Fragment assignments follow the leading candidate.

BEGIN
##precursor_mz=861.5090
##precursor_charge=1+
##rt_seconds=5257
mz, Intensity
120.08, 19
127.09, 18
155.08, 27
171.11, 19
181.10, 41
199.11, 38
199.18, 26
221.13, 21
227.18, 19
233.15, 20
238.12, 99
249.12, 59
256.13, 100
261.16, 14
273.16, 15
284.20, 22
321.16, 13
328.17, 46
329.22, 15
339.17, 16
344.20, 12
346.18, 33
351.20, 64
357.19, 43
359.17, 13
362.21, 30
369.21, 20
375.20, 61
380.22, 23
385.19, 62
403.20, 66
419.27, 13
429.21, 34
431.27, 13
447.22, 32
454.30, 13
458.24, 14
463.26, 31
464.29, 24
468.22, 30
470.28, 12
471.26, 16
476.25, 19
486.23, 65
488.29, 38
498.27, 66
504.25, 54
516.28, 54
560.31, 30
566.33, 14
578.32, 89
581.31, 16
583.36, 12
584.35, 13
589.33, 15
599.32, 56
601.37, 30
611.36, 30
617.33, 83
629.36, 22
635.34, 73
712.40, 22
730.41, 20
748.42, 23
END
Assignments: 233.15 y_2 | 380.22 y_3 | 578.32 y_5 | 635.34 y_6 | 748.42 y_7 | 227.18 b_2 | 284.20 b_3 | 629.36 b_6 | 730.41 b_7 | 362.21 y_3-H2O | 463.26 y_4-H2O | 560.31 y_5-H2O | 617.33 y_6-H2O | 464.29 b_5-H2O | 611.36 b_6-H2O | 712.40 b_7-H2O | 199.18 a_2 | 601.37 a_6 | 238.12 int(GPT-H2O) | 256.13 int(GPT) | 328.17 int(PTF-H2O) | 346.18 int(PTF) | 369.21 int(LGPT) | 403.20 int(GPTF) | 447.22 int(PTFT) | 120.08 F immonium
Sequence: ILGPTFTL
Assignment confidence: 0.99
Other contenders: none
Modified residues: none | Theoretical neutral mass: 860.5008 Da | Error: +1.1 ppm | Backbone bonds with an ion: 6 of 7 | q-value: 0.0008 | Protein match: 3-hydroxy-3-methylglutaryl-coenzyme A reductase (HMGCR, P04035) | Protein positions: 163-170 | Organism: Homo sapiens | Precursor neutral mass: 860.502 Da

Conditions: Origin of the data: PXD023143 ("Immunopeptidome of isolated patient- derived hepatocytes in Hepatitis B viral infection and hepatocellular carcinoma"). Biological source: Homo sapiens. Experimental condition: extract: HLA-I bound peptides (immunoprecipitation). There was no protease digestion in this experiment. The peptide ions were fragmented by HCD; the mass spectrometer was Orbitrap Fusion Lumos.